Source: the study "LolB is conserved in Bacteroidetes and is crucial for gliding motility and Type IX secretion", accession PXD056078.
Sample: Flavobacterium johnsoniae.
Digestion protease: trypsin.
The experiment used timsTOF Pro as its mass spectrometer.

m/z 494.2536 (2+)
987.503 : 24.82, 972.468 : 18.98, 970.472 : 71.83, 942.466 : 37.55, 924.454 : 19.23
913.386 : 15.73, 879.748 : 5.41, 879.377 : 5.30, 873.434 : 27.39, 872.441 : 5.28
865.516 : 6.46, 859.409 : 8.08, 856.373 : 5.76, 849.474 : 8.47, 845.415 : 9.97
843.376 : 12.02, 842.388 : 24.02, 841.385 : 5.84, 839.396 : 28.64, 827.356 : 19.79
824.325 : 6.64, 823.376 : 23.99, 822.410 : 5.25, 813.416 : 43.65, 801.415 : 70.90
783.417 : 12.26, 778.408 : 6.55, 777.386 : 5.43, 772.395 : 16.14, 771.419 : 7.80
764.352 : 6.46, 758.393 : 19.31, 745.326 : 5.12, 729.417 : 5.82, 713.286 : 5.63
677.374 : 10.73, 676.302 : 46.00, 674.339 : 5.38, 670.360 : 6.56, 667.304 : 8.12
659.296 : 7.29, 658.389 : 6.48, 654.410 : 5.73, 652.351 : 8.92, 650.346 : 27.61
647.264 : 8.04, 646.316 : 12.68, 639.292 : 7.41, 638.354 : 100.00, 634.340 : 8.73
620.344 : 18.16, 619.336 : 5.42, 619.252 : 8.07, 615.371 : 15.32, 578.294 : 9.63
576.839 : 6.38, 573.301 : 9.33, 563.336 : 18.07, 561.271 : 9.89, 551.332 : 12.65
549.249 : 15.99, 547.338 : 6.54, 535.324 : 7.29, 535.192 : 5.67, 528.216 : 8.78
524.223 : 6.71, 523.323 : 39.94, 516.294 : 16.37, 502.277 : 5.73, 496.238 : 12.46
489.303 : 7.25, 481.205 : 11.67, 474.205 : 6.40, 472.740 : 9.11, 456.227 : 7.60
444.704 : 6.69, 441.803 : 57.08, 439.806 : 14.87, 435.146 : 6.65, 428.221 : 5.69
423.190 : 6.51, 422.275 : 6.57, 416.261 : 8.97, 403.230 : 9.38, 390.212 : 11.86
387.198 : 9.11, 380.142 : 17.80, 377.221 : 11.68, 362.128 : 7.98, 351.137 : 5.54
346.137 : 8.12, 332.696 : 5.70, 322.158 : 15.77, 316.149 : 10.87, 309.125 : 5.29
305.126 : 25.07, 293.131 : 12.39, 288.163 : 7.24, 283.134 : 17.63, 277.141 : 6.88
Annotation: y3 = 422.275, y4 = 523.323, y5 = 638.354, y6 = 801.415, b5 = 713.286, b6 = 841.385, y5-H2O = 620.344, b6-H2O = 823.376, a2 = 322.158, internal-YDT = 380.142
Assignment: WYDTFKK (prob. 0.99)
Chemical formula: C49H66N10O12 | Monoisotopic mass: 986.4862 Da | Bond coverage: 6 of 6 | From protein: Membrane protein required for colicin V production (SAMN05444388_10938, A0A1M5RY37) | Residues: 160-166 | Species: Flavobacterium johnsoniae | Observed mass: 986.493 Da